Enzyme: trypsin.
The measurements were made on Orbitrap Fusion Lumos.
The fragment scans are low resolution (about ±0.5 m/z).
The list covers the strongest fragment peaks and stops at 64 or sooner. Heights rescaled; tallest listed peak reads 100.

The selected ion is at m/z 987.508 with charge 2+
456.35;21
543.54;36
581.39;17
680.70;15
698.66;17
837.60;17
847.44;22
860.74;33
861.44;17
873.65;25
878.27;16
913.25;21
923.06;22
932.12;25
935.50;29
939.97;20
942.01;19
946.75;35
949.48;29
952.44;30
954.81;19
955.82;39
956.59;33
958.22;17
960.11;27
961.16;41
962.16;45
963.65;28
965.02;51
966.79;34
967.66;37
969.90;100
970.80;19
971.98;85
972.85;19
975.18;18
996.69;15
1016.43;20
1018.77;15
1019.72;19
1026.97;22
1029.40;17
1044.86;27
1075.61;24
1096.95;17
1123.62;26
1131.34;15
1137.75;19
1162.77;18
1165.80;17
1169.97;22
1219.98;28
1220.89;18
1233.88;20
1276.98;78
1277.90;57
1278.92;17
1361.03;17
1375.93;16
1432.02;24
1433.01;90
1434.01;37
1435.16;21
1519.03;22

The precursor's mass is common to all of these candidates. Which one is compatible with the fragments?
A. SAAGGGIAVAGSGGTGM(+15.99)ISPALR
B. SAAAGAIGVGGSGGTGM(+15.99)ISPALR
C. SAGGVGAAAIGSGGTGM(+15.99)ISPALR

B: SAAAGAIGVGGSGGTGM(+15.99)ISPALR. Matched b and y ions: 12 for A, 17 for B and 12 for C.

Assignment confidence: confident
Labelled peaks:
m/z 456.35: y4
m/z 543.54: y5
m/z 860.74: y8
m/z 1018.77: y10
m/z 1075.61: y11
m/z 1162.77: y12
m/z 1219.98: y13
m/z 1276.98: y14
m/z 1375.93: y15
m/z 1433.01: y16
m/z 837.60: y19++
m/z 698.66: b9
m/z 1432.02: b18
m/z 1519.03: b19
m/z 680.70: b9-H2O
m/z 1220.89: y13 isotope
m/z 1277.90: y14 isotope
m/z 1434.01: y16 isotope